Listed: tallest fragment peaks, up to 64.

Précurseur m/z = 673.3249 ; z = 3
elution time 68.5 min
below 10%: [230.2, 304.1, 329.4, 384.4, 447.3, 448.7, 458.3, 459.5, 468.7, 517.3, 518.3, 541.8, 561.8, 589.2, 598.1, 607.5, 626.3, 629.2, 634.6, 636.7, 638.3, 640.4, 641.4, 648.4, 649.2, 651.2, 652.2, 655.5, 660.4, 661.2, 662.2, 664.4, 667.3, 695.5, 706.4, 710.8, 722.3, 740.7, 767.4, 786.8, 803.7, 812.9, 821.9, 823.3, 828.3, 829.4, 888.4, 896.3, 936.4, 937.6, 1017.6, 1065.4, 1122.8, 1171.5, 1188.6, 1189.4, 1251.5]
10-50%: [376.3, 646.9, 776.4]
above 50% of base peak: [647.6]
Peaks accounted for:
y(1)+ +K(tmt)	376.3
y(2)+ +A	447.3
y(3)+ +C(cam)	607.5
y(4)+ +C(cam)	767.4
y(4)++	384.4
y(5)+ +E	896.3
y(5)++	448.7
y(6)++ +E(cam)	541.8
b(6)+	936.4
b(7)+ +E(cam)	1122.8
b(7)++	561.8
b(8)+ +E	1251.5
b(8)++	626.3
b(9)++ +C(cam)	706.4
b(6)+ M+1	937.6
Assignment: (tmt)-EYEATLE(cam)EC(cam)C(cam)AK(tmt), good
PTMs: a TMT 6/10/11-plex tag on the N-terminus, carbamidomethylation on E7, carbamidomethylation on C9, carbamidomethylation on C10 and a TMT 6/10/11-plex tag on K12
Elemental formula: C79[13C]8H138N18[15N]2O30S2
Bond coverage: 6 of 11
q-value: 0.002
Protein's organism: Bos taurus
Neutral mass: 2016.953 Da
Order not shown by the fragments: E1-L6

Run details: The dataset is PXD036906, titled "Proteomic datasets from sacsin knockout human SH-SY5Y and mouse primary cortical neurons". Organism: Mus musculus. The proteins had been digested by trypsin. Fragmentation: CID. Fragment tolerance: 0.5 m/z.